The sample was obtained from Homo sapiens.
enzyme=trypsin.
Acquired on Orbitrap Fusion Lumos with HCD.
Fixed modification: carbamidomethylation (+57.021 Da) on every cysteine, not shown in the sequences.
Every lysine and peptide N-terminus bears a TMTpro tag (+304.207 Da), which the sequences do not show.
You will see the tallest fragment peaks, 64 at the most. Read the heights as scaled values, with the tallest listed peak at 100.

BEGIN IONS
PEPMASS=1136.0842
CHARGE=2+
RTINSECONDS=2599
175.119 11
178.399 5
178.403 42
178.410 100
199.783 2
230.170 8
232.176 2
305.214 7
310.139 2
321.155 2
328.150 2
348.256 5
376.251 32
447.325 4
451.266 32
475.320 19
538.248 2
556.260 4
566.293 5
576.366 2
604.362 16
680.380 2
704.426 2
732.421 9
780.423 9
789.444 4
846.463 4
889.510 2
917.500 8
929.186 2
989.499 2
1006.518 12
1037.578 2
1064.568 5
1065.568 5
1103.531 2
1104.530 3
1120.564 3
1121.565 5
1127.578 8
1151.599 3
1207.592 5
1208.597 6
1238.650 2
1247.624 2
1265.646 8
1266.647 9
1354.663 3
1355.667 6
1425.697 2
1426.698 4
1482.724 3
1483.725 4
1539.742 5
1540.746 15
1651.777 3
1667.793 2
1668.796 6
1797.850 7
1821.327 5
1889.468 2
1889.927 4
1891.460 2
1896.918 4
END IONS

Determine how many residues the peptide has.
Length: 18 residues.

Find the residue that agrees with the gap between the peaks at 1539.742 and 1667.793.
Subtraction gives 128.051, which matches the residue mass of glutamine (Q) (128.059).

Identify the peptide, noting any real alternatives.
AVEQGGAFSNPETLDLYR
P(correct): 0.99

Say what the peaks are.
175.119 y1 | 305.214 tag ion | 310.139 int(PET-H2O) | 321.155 y2-NH3 | 328.150 int(PET) | 348.256 a1 | 376.251 b1 | 447.325 a2 | 451.266 y3 | 475.320 b2 | 556.260 int(PETLD) | 566.293 y4 | 576.366 a3 | 604.362 b3 | 704.426 a4 | 732.421 b4 | 780.423 y6 | 789.444 b5 | 846.463 b6 | 889.510 a7 | 917.500 b7 | 989.499 y8-NH3 | 1006.518 y8 | 1064.568 b8 | 1065.568 b8 isotope | 1103.531 y9-NH3 | 1104.530 y9-NH3 isotope | 1120.564 y9 | 1127.578 precursor-NH3++ | 1151.599 b9 | 1207.592 y10 | 1208.597 y10 isotope | 1247.624 b10-H2O | 1265.646 b10 | 1266.647 b10 isotope | 1354.663 y11 | 1425.697 y12 | 1482.724 y13 | 1483.725 y13 isotope | 1539.742 y14 | 1667.793 y15

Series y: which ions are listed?
y1, y3, y4, y6, y8, y9, y10, y11, y12, y13, y14 and y15.

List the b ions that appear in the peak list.
b1, b2, b3, b4, b5, b6, b7, b8, b9 and b10.